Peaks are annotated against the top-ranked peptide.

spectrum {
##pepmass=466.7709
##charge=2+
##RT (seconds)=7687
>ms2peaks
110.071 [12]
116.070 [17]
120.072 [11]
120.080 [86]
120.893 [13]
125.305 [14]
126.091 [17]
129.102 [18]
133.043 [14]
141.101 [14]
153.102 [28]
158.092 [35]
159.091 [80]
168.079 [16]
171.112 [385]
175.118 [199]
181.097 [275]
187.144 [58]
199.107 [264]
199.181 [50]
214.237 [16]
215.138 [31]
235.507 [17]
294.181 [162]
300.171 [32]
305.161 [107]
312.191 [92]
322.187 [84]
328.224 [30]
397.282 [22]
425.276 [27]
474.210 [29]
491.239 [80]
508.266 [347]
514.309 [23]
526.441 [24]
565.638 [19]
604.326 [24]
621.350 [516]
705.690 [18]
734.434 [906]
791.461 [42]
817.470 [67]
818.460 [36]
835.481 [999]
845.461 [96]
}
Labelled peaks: 120.080 F immonium, 158.092 y1-NH3+, 159.091 W immonium, 171.112 a2+, 175.118 y1+, 181.097 b2-H2O+, 187.144 internal TL-CO, 199.107 b2+, 215.138 internal TL, 294.181 b3-H2O+, 300.171 internal LW, 305.161 y2-NH3+, 312.191 b3+, 322.187 y2+, 328.224 internal TLL, 397.282 a4+, 425.276 b4+, 491.239 y3-NH3+, 508.266 y3+, 604.326 y4-NH3+, 621.350 y4+, 734.434 y5+, 817.470 y6-H2O+, 818.460 y6-NH3+, 835.481 y6+
Call: PTLLWFR
Posterior probability: 99%
Mods: none
Formula: C47H69N11O9
Precursor mass error: -0.8 ppm
Taxon: Homo sapiens
Precursor neutral mass: 931.527 Da
Cleavage: one end was not made by the enzyme
Residues whose order the peaks leave open: none

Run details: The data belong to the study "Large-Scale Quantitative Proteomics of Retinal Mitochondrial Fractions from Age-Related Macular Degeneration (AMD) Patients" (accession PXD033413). Species: Homo sapiens. Sample details: material: retinal pigment epithelium, organelle-enriched fraction; clinical group: no AMD (Minnesota Grading System stage 1). The peptides result from digestion with trypsin. What were the spectra measured on? Orbitrap Fusion Lumos.